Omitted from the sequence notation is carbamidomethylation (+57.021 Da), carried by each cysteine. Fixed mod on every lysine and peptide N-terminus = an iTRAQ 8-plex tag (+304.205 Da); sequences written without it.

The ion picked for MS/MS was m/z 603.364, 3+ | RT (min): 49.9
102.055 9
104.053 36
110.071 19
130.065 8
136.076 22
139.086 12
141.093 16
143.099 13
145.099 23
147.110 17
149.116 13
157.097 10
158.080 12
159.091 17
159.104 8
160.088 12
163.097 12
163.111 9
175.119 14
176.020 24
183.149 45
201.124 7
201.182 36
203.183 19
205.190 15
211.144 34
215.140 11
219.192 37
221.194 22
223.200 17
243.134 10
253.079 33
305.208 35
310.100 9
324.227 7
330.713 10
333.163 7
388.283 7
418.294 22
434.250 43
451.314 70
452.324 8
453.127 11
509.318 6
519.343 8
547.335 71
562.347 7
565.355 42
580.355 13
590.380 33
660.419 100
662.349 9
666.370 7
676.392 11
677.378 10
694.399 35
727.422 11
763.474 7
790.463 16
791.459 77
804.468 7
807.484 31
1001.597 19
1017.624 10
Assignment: EILMPIIENK, 0.99
PTMs: only the fixed ones | Formula: C68[13C]14H142N18[15N]2O22S | Explained intensity: 52% | Bond coverage: 8 of 9 | Organism: Penaeus vannamei | Cleavage: one end was not made by the enzyme
Fragment matches:
102.055,imm(E)
104.053,imm(M)
183.149,internal PI-CO
211.144,internal PI
215.140,internal IE-CO
243.134,internal IE
324.227,internal PII
434.250,b1
451.314,y1
509.318,y6++
519.343,a2
547.335,b2
565.355,y2
660.419,b3
676.392,y3-H2O
677.378,y3-NH3
694.399,y3
790.463,y4-NH3
791.459,b4
807.484,y4
1001.597,b6
1017.624,y6

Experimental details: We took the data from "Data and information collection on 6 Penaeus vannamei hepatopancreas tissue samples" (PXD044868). The sample comes from Penaeus vannamei. Experimental condition: material: hepatopancreas; treatment: white spot syndrome virus infection; time: 12 h post infection. Digested with trypsin. Which instrument? Q Exactive HF.